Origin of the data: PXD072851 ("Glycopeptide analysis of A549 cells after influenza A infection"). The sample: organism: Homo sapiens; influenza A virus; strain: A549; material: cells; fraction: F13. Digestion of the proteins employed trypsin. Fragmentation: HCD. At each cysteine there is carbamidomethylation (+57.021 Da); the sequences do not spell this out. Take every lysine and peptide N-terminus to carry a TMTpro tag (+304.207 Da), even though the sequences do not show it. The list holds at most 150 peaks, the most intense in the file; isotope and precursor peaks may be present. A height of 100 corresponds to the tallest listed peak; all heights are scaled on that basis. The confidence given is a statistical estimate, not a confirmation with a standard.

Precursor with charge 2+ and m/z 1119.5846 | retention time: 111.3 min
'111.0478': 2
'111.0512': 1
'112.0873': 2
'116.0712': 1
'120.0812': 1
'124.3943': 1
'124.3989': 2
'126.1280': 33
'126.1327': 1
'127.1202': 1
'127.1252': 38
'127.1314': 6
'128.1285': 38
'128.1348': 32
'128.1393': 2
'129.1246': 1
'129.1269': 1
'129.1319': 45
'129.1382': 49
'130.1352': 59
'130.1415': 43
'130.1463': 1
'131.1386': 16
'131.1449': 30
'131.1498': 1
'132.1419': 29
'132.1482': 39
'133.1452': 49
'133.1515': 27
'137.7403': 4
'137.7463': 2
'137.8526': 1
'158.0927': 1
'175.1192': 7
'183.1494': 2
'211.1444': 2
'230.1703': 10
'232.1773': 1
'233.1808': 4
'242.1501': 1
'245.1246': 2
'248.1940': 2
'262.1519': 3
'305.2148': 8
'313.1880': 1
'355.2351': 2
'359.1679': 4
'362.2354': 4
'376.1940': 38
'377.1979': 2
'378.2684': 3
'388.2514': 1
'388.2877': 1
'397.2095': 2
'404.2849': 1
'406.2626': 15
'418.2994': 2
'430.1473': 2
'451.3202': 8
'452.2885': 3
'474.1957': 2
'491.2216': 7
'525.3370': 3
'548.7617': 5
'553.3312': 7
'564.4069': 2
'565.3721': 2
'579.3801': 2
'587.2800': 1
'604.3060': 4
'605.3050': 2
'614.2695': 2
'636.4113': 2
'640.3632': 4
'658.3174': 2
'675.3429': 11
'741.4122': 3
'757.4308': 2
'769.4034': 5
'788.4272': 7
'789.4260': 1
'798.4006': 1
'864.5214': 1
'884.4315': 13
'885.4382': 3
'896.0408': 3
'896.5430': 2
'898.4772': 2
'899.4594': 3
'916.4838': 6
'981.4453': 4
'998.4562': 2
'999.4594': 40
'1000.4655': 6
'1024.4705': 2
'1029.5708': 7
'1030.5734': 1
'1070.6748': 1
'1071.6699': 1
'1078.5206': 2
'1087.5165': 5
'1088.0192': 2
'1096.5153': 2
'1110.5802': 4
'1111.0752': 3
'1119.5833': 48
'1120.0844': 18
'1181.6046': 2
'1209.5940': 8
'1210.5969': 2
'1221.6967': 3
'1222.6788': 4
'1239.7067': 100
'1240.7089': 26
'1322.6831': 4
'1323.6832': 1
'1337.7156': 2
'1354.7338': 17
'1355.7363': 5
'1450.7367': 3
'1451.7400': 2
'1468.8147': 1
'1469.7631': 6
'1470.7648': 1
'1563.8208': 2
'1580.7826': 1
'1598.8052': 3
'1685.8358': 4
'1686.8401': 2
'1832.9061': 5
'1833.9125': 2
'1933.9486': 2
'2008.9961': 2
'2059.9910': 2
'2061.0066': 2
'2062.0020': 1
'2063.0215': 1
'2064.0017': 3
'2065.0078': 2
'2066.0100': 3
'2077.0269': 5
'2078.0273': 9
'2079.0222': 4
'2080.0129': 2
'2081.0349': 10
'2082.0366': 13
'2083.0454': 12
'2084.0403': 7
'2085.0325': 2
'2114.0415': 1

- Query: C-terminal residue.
  That is arginine (R).

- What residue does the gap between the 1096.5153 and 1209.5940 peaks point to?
  Difference 113.0787, in line with leucine or isoleucine (L/I) (residue mass 113.0841).

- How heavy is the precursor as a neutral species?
  Mass (neutral) 2237.155 Da, computed as (m/z − 1.00728) × 2.

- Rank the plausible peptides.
  TFSEDDPILQIAIDNSR (very high, 99%)

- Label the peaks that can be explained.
  1239.7067 -> y11; 130.1352 -> reporter; 133.1452 -> reporter; 129.1382 -> reporter; 1119.5833 -> p 2+; 129.1319 -> reporter; 130.1415 -> reporter; 999.4594 -> b6; 132.1482 -> reporter; 128.1285 -> reporter; 376.1940 -> y3; 127.1252 -> reporter; 126.1280 -> reporter; 128.1348 -> reporter; 131.1449 -> reporter; 132.1419 -> reporter; 133.1515 -> reporter; 1240.7089 -> y11 isotope; 1120.0844 -> p 2+ isotope; 1354.7338 -> y12; 131.1386 -> reporter; 406.2626 -> b1; 884.4315 -> b5; 675.3429 -> y6; 305.2148 -> intact tag; 1209.5940 -> b8; 175.1192 -> y1; 1029.5708 -> y9; 491.2216 -> y4; 553.3312 -> b2; 788.4272 -> y7; 1469.7631 -> y13; 916.4838 -> y8; 1000.4655 -> b6 isotope; 127.1314 -> reporter; 769.4034 -> b4; 1832.9061 -> y16; 1355.7363 -> y12 isotope; 1685.8358 -> y15; 640.3632 -> b3; 1222.6788 -> y11-NH3; 981.4453 -> b6-H2O; 1110.5802 -> p-H2O 2+; 1322.6831 -> b9; 604.3060 -> y5; 359.1679 -> y3-NH3; 1598.8052 -> y14; 525.3370 -> a2; 452.2885 -> internal PILQ; 378.2684 -> a1; 1450.7367 -> b10; 1111.0752 -> p-H2O 2+ isotope; 262.1519 -> y2; 1221.6967 -> y11-H2O; 885.4382 -> b5 isotope; 899.4594 -> y8-NH3; 741.4122 -> a4; 605.3050 -> y5 isotope; 1337.7156 -> y12-NH3; 1181.6046 -> a8; 565.3721 -> internal PILQI; 1096.5153 -> b7; 112.0873 -> imm R-NH3; 1210.5969 -> b8 isotope; 1563.8208 -> b11; 474.1957 -> y4-NH3; 183.1494 -> internal PI-CO; 1833.9125 -> y16 isotope; 636.4113 -> internal PILQIA; 377.1979 -> y3 isotope; 1451.7400 -> b10 isotope; 245.1246 -> y2-NH3; 211.1444 -> internal PI; 128.1393 -> reporter; 658.3174 -> y6-NH3; 1686.8401 -> y15 isotope; 355.2351 -> internal ILQ; 898.4772 -> y8-H2O; 129.1269 -> reporter; 158.0927 -> y1-NH3; 130.1463 -> reporter; 120.0812 -> imm F; 131.1498 -> reporter; 1323.6832 -> b9 isotope; 1030.5734 -> y9 isotope; 1470.7648 -> y13 isotope; 126.1327 -> reporter; 242.1501 -> internal LQ; 127.1202 -> reporter; 313.1880 -> internal QIA; 587.2800 -> y5-NH3; 789.4260 -> y7 isotope; 1580.7826 -> y14-H2O; 129.1246 -> reporter